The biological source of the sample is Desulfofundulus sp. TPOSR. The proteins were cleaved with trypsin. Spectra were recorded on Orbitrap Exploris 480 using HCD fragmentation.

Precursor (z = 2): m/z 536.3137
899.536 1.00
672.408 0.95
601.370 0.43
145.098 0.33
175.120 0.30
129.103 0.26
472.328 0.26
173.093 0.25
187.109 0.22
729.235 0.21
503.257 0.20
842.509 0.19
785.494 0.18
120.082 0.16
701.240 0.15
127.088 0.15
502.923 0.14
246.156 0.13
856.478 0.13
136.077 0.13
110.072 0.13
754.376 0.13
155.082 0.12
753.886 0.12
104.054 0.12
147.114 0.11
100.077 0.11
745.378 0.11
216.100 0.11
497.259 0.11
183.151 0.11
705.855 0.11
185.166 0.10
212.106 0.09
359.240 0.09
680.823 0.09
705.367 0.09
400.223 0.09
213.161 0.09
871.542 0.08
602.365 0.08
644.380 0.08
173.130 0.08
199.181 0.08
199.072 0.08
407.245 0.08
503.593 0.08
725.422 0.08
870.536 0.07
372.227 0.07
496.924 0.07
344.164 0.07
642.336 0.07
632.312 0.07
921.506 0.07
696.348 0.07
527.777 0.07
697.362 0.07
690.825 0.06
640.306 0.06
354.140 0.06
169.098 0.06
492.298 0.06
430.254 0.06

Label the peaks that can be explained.
m/z 175.120: y1
m/z 246.156: y2
m/z 359.240: y3
m/z 472.328: y4
m/z 601.370: y5
m/z 672.408: y6
m/z 785.494: y7
m/z 842.509: y8
m/z 899.536: y9
m/z 173.093: b2
m/z 400.223: b5
m/z 155.082: b2-H2O
m/z 212.106: b3-H2O
m/z 145.098: a2
m/z 372.227: a5
m/z 216.100: internal TGG

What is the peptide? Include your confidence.
ATGGLAELIAR [high, 99%]